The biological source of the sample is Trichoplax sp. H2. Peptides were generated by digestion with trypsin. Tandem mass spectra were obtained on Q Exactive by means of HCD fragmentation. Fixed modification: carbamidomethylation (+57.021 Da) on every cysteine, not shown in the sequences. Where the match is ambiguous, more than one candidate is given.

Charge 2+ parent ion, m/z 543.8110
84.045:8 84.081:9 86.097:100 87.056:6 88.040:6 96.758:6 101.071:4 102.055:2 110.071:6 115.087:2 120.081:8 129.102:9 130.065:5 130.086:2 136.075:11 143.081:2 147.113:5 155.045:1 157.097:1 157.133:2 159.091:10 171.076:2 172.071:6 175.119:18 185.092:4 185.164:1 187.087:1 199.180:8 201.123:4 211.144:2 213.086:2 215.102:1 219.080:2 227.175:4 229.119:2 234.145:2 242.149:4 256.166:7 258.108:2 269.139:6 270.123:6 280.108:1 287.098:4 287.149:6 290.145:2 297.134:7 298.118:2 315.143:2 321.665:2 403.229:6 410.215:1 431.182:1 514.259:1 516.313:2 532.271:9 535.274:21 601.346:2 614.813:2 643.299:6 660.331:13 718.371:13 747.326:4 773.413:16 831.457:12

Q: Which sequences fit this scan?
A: {"AAIISDEIVR": 0.95}

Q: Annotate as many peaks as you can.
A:
86.097 imm L/I
175.119 y1
718.371 y6
831.457 y7
84.045 imm E-H2O
256.166 b3
88.040 imm D
102.055 imm E
115.087 a2
516.313 y4
143.081 b2
Looks chimeric with: QWLQEIDR (2+, m/z 544.28): y2 290.145, b2 315.143, y3 403.229, y4 532.271, y5 660.331, y6 773.413